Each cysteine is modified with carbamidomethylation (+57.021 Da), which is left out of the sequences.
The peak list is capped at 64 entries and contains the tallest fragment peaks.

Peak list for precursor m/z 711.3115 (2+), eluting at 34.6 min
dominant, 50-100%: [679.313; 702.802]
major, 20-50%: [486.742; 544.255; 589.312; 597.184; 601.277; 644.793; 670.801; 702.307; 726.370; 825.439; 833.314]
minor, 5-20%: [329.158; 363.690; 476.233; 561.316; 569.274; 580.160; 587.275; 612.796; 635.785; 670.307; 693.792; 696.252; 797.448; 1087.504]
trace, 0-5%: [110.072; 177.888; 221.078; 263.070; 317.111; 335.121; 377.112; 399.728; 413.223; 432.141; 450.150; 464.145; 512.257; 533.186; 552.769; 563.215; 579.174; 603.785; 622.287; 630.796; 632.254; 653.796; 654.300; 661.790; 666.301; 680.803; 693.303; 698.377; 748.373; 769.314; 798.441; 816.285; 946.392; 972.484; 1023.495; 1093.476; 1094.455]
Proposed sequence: RGDFIHVM[+15.9949]DNSD
Probability: 99%
Mods: oxidation on M8
Chemical formula: C58H88N18O22S
Mass error: +3.0 ppm
Intensity explained: 86%
Cleavages seen: 9 of 11
Protein's organism: Homo sapiens
Order taken from the database: R1-D3
Peak identities: 110.072 = imm. H, 221.078 = y2, 263.070 = int(M[+15.9949]D), 317.111 = y3-H2O, 329.158 = b3, 335.121 = y3, 363.690 = b6²⁺, 377.112 = int(M[+15.9949]DN), 413.223 = b7²⁺, 432.141 = y4-H2O, 450.150 = y4, 464.145 = int(M[+15.9949]DNS), 486.742 = b8²⁺, 533.186 = y5-CH4SO, 544.255 = b9²⁺, 561.316 = a5, 579.174 = y5-H2O, 580.160 = y5-NH3, 589.312 = b5, 597.184 = y5, 601.277 = b10²⁺, 632.254 = y6-CH4SO, 635.785 = b11-H2O²⁺, 644.793 = b11²⁺, 679.313 = p-CH4SO²⁺, 696.252 = y6, 698.377 = a6, 702.307 = p-H2O²⁺, 702.802 = p-NH3²⁺, 726.370 = b6, 769.314 = y7-CH4SO, 797.448 = a7, 816.285 = y7-NH3, 825.439 = b7, 833.314 = y7, 946.392 = y8, 972.484 = b8, 1087.504 = b9, 1093.476 = y9

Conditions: The analysed material came from Homo sapiens. Fragmentation used: HCD.